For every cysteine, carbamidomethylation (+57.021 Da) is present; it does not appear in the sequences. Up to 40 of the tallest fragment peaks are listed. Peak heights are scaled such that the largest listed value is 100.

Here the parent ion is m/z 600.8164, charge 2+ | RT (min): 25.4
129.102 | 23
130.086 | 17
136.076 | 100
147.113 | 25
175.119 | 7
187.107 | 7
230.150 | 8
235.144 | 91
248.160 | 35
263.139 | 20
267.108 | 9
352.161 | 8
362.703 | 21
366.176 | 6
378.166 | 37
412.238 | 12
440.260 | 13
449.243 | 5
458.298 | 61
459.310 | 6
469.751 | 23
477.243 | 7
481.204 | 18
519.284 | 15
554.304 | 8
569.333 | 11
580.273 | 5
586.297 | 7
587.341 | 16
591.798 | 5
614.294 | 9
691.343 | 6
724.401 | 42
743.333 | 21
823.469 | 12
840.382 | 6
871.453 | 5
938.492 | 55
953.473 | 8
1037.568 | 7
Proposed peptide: unknown
Observed mass: 1199.618 Da

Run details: Sample details: organism: Metallosphaera javensis and Candidatus Micrarchaeota ARM-1; material: whole cells; treatment: co-culture with symbiont ARM-1. Proteolytic enzyme: trypsin. The instrument was Orbitrap Exploris 480, and the fragmentation method was HCD.